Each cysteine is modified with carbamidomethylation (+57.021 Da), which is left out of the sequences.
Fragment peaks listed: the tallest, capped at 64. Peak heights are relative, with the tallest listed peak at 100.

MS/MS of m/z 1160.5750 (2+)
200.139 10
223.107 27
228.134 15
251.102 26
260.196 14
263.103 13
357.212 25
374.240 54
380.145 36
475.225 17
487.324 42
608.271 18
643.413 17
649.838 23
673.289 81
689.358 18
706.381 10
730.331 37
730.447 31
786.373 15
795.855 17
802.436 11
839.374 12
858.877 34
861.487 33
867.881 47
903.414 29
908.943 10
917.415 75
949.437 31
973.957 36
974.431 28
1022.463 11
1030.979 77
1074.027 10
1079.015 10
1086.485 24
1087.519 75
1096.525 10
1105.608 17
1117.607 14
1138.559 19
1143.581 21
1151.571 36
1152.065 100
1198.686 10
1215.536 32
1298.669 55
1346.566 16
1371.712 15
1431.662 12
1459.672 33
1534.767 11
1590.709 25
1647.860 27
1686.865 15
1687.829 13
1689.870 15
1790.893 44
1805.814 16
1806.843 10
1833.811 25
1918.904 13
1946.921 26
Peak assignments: y(2) 260.20; y(3) 374.24; y(4) 487.32; y(6) 643.41; y(7) 730.45; y(8) 861.49; y(10) 1105.61; y(12) 1371.71; y(13) 1534.77; y(14) 1647.86; b(6) 673.29; b(7) 786.37; b(8) 949.44; b(9) 1086.49; b(10) 1215.54; b(10)(2+) 608.27; b(11) 1346.57; b(12) 1459.67; b(12)(2+) 730.33; b(13) 1590.71; b(13)(2+) 795.86; b(14)(2+) 839.37; b(15)(2+) 867.88; b(16) 1833.81; b(16)(2+) 917.42; b(17) 1946.92; b(17)(2+) 973.96; b(18)(2+) 1030.98; b(19)(2+) 1087.52; y(3)-NH3 357.21; b(15)-H2O(2+) 858.88; b(18)-NH3(2+) 1022.46; b(19)-NH3(2+) 1079.02; a(12) 1431.66; a(17) 1918.90; precursor-H2O(2+) 1151.57; precursor-NH3(2+) 1152.07; int. IN-CO 200.14; int. IN 228.13
Likeliest peptide: TREGNDLYHEMIMSGVINLK (prob. 99%)
Molecular formula: C99H162N28O32S2
Error: +0.1 ppm
Matched intensity: 71%
Bonds covered: 14 of 19
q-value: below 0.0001
Protein match: ATP synthase subunit beta (NEMVEDRAFT_v1g230667, A7SPP0)
Protein positions: 128-147
Neutral mass: 2319.135 Da
Residues whose order the peaks leave open: T1-D6

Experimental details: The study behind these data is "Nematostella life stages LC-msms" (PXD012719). Sample species: Nematostella vectensis. Proteins were subjected to digestion with trypsin. These are HCD spectra acquired on Q Exactive.